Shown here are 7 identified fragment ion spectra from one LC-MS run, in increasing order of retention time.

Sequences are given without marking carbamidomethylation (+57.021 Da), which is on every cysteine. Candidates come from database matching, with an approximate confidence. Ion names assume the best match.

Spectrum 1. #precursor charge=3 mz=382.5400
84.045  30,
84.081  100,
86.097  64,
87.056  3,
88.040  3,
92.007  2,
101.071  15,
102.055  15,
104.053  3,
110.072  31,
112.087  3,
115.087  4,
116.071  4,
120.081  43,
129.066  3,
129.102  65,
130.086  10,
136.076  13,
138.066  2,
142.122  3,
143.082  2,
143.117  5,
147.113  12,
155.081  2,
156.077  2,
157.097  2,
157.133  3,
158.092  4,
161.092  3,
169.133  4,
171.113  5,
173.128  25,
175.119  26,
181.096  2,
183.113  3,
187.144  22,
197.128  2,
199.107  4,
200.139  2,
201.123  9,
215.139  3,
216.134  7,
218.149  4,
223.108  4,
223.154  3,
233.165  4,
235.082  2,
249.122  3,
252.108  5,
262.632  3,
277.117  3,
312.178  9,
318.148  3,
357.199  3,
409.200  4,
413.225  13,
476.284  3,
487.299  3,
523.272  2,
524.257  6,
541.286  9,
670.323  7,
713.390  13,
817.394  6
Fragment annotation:
ion	m/z
Imm-E-H2O	84.045
Imm-K-NH3	84.081
Imm-L/I	86.097
Imm-Q	101.071
Imm-E	102.055
Imm-H	110.072
Imm-R-NH3	112.087
Imm-F	120.081
y1-NH3+	158.092
y1+	175.119
b2-NH3+	199.107
b2+	216.134
y4-NH3++	262.632
y2+	312.178
y6++	409.200
y3+	413.225
b4+	476.284
y4-H2O+	523.272
y4-NH3+	524.257
y4+	541.286
y5+	670.323
y6+	817.394
Top hit: KSLFEQTHR 99%
Elemental formula: C50H80N16O15; Share of listed intensity explained: 60%

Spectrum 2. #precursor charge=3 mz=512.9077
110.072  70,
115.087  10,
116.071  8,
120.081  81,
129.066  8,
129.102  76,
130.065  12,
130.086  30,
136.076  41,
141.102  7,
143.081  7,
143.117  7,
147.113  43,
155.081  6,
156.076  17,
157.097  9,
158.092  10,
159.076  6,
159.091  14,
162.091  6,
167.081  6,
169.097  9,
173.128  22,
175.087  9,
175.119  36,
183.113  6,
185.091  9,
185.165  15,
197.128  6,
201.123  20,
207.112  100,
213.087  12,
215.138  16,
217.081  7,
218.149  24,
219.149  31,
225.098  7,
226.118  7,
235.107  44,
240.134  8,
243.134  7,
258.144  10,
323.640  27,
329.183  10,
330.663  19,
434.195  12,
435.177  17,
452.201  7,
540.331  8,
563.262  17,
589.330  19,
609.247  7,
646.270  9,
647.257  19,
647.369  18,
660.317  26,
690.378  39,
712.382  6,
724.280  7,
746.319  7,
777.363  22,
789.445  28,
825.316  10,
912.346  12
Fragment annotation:
ion	m/z
Imm-H	110.072
y1-H2O+	129.102
y1-NH3+	130.086
y1+	147.113
Imm-W	159.091
y2-NH3+	201.123
y2+	218.149
b5-H2O++	323.640
y3-H2O+	329.183
y6++	330.663
b3-H2O+	434.195
b3-NH3+	435.177
b3+	452.201
y5+	563.262
b5-H2O+	646.270
b5-NH3+	647.257
y6+	660.317
b6-NH3+	746.319
Top hit: QWHPDVNPSEEAK 90%
Elemental formula: C67H97N19O23; Share of listed intensity explained: 36%

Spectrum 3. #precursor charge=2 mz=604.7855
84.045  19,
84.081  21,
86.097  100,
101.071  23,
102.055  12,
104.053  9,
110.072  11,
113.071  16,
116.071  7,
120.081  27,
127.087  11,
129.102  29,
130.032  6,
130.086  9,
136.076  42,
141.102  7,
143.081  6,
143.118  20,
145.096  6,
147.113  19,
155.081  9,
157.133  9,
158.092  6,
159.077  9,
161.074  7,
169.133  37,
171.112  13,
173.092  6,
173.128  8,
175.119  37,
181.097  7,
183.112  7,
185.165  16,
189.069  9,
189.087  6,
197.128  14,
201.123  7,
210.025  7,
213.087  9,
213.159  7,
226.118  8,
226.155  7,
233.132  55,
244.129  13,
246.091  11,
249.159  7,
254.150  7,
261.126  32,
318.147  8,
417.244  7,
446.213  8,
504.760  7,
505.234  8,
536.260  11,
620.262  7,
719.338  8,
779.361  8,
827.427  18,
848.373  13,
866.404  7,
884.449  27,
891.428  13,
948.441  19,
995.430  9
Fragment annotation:
ion	m/z
Imm-E-H2O	84.045
Imm-L/I	86.097
Imm-E	102.055
Imm-M	104.053
y1-NH3+	158.092
y1+	175.119
b2-CH4SO+	197.128
a2+	233.132
b3-CH4SO+	254.150
b2+	261.126
b3+	318.147
y3+	417.244
y7++	446.213
y7-CH4SO+	827.427
y8-CH4SO+	884.449
y7+	891.428
y8+	948.441
Top hit: M[Oxidation]LGPTM[Oxidation]ELER 90%
Elemental formula: C49H85N13O18S2; Share of listed intensity explained: 41%

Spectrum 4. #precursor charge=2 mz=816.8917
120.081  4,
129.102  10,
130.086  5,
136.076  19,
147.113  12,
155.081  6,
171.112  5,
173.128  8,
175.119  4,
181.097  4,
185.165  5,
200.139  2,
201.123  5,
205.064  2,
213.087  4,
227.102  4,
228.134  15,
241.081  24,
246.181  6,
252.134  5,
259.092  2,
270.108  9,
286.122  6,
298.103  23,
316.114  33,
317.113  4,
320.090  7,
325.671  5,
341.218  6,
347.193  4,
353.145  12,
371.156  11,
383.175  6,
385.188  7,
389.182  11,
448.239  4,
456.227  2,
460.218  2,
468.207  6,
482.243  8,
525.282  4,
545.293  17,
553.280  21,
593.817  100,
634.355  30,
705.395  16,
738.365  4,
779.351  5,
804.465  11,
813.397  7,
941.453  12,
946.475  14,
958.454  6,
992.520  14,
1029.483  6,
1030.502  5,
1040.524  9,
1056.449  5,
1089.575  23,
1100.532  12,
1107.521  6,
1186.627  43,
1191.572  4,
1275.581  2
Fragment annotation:
ion	m/z
y1-H2O+	129.102
y1-NH3+	130.086
Imm-Y	136.076
y1+	147.113
internal PG	155.081
internal VA	171.112
internal QV-CO	200.139
internal QV	228.134
b2-H2O+	241.081
y2+	246.181
internal PPG	252.134
b2+	259.092
internal GMP	286.122
b3-H2O+	298.103
b3+	316.114
internal GMPP	383.175
internal PGMV	385.188
internal PYQ	389.182
internal PGMVA	456.227
internal APYQ	460.218
internal PPGMV	482.243
y10++	545.293
internal PPGMVA	553.280
y11++	593.817
y5+	634.355
y6+	705.395
y7+	804.465
y9+	992.520
y10+	1089.575
y11+	1186.627
Top hit: EEGMPPGMVAPYQVK 99%
Elemental formula: C72H113N17O22S2; Share of listed intensity explained: 70%

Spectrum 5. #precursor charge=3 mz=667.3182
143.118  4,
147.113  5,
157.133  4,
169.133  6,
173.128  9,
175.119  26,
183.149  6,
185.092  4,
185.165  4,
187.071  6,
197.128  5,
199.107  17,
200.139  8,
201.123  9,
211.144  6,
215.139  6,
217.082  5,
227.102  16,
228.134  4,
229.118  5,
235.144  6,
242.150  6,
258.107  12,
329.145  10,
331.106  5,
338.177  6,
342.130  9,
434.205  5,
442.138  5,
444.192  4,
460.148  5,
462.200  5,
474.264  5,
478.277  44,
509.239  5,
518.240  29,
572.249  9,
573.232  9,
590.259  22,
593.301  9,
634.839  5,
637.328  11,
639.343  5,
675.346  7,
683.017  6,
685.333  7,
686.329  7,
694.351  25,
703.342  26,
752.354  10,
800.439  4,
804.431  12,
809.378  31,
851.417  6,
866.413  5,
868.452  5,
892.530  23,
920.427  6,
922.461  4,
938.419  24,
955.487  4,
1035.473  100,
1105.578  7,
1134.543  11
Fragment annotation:
ion	m/z
internal VP-CO	169.133
y1+	175.119
internal VP	197.128
internal PE-CO	199.107
internal DT	217.082
internal PE	227.102
b2+	242.150
internal PED	342.130
y4+	478.277
y9-H2O++	509.239
y9++	518.240
b6-H2O+	572.249
b6-NH3+	573.232
b6+	590.259
y5+	593.301
b7-CH4SO+	639.343
a7+	675.346
b7-H2O+	685.333
y6+	694.351
b7+	703.342
y7+	809.378
b8+	866.413
y8+	938.419
y9+	1035.473
y10+	1134.543
Top hit: LQGGSM[Oxidation]IYVPEDTDGFVR 99%
Elemental formula: C87H134N22O30S; Share of listed intensity explained: 64%

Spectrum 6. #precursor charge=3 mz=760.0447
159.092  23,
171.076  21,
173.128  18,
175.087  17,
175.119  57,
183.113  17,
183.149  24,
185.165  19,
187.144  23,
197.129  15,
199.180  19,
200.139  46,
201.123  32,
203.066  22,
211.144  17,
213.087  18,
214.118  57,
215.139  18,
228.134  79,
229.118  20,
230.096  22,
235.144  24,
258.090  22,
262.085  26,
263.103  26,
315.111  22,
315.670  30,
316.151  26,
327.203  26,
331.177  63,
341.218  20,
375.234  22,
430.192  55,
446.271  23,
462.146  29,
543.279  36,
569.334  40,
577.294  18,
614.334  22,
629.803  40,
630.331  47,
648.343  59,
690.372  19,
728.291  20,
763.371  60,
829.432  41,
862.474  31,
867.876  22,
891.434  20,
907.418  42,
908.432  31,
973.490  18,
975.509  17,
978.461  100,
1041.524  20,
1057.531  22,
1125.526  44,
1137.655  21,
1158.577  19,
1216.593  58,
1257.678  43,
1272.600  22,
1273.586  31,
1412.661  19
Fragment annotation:
ion	m/z
y1+	175.119
b2+	214.118
b3+	327.203
y7+	891.434
y10+	1216.593
Top hit: VNIVINYDMPEVSDTYLHR 90%
Elemental formula: C101H156N26O32S; Share of listed intensity explained: 11%

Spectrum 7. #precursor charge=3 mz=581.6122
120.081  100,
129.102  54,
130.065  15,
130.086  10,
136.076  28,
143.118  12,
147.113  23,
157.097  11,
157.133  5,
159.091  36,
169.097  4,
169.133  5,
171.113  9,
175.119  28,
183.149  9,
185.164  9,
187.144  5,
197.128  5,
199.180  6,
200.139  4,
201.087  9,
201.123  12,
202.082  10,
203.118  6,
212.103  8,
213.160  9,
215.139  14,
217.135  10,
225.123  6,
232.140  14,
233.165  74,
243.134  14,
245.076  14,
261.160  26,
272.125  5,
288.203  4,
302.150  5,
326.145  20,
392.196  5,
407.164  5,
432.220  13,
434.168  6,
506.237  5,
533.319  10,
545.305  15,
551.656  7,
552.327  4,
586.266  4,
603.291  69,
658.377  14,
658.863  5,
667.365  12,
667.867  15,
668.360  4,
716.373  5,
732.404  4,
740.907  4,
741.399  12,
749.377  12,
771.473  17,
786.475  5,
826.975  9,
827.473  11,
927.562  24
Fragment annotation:
ion	m/z
Imm-F	120.081
y1-H2O+	129.102
y1-NH3+	130.086
Imm-Y	136.076
y1+	147.113
Imm-W	159.091
b2+	202.082
y5++	302.150
internal PNN	326.145
y3+	392.196
b4-H2O+	434.168
y4+	506.237
y5-NH3+	586.266
y5+	603.291
y6+	716.373
Top hit: NSSYFIEWIPNNMK 90%
Elemental formula: C80H115N19O23S; Share of listed intensity explained: 41%

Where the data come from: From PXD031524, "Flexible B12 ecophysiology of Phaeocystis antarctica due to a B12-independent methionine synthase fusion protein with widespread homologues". Taxonomy: Phaeocystis antarctica. Proteolysis: trypsin. Which instrument? Q Exactive.